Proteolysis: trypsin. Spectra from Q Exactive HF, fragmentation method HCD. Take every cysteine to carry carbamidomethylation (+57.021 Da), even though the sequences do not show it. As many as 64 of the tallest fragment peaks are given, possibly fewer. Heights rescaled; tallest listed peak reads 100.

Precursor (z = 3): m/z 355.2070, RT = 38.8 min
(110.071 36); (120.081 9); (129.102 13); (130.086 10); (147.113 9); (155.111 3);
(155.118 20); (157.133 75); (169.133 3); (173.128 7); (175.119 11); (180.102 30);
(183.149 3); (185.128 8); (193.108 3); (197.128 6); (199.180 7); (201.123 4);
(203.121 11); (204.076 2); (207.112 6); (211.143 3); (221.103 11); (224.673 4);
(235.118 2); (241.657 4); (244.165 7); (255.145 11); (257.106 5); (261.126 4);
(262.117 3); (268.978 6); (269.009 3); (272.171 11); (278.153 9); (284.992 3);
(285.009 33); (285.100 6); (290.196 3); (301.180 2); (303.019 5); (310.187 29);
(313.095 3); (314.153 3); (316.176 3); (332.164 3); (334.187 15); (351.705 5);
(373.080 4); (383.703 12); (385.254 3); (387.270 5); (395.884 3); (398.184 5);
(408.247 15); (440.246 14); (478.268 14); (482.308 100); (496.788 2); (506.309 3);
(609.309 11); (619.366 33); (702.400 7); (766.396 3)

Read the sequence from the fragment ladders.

The neutral mass is 1062.599 Da for the 3+ precursor at m/z 355.2070.

The y-ion series, read from the C-terminus, with a start of 19.018 (water plus a proton):
y1 175.119: +156.101 = R
y2 272.171: +97.052 = P
y3 385.254: +113.083 = L/I
y4 482.308: +97.054 = P
y5 619.366: +137.058 = H
y6 766.396: +147.030 = M(+15.99)
What is left from the last y ion to MH+: 297.21 = an open gap

Putting the steps together: (297.21 Da)M(+15.99)HPLPR. This is not a full sequence. L stands for leucine or isoleucine, which have the same mass.

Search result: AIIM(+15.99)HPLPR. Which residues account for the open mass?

297.21 = AII (calculated 297.205)
The whole peptide comes to 1062.601 Da, against 1062.599 measured.

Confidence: 0.99
Peak assignments:
mz,ion
175.12,y1
272.17,y2
385.25,y3
482.31,y4
241.66,y4++
619.37,y5
310.19,y5++
766.40,y6
383.70,y6++
440.25,y7++
496.79,y8++
185.13,b2
255.15,y2-NH3
702.40,y6-CH4SO
351.71,y6-CH4SO++
408.25,y7-CH4SO++
157.13,a2
183.15,int. PL-CO
211.14,int. PL
235.12,int. HP
257.11,int. M(+15.99)H-CO
261.13,int. IM(+15.99)
285.10,int. M(+15.99)H
398.18,int. IM(+15.99)H
110.07,Imm-H